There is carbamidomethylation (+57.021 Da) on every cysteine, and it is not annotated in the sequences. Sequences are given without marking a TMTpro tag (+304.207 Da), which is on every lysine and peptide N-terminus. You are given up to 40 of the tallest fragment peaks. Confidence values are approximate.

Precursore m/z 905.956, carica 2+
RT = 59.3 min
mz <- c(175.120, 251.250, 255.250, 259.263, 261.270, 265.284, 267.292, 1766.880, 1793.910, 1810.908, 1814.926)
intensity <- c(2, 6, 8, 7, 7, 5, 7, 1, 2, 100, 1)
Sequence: EGAEGTSPSLSAASSR [possible, 60%]; else something else [possible, 40%]
Measured neutral mass: 1809.897 Da
Ions assigned: 175.120 is y1; 1810.908 is precursor

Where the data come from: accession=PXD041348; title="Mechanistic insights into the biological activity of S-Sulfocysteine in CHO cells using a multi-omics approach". Source species: Cricetulus griseus. Experimental condition: run type: fraction series; strain: CHO-K1 GS; material: cells; extract: tryptic peptides, high pH reversed-phase fraction; fraction: fraction 1. Protease used: trypsin. The data come from timsTOF Pro.